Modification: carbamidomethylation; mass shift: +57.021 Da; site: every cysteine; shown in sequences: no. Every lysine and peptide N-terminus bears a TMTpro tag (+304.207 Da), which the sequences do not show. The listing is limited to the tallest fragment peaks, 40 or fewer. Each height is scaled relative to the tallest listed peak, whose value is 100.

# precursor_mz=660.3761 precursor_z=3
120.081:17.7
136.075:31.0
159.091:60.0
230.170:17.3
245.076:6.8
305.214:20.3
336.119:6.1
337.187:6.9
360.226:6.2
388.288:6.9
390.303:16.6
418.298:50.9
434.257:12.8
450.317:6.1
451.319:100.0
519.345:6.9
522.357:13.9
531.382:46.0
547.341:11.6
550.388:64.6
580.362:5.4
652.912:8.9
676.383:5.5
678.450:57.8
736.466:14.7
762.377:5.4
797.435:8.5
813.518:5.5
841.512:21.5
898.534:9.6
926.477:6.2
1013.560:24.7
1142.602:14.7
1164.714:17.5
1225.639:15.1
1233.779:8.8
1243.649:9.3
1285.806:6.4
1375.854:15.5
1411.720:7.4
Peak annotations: y1 (451.319); y2 (550.388); y3 (736.466); b1 (418.298); b2 (531.382); b3 (678.450); b4 (841.512); b5 (898.534); b6 (1013.560); b7 (1142.602); b8 (1243.649); y3-NH3++ (360.226); b8-H2O (1225.639); b9-H2O (1411.720); a1 (390.303); a4 (813.518); internal DE (245.076); internal YGD (336.119); imm. F (120.081); imm. Y (136.075); imm. W (159.091); intact tag (305.214)
Candidate: IIFYGDETWVK
ID confidence: almost certain, 99%
Backbone bonds with an ion: 10 of 10
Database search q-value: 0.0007
Precursor neutral mass: 1978.106 Da

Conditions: organism=Mus musculus. Conditions of this sample: material: chondrocytes; extract: total protein (unenriched); fraction: 03. Protein digestion was performed with trypsin. Source instrument: Orbitrap Fusion Lumos.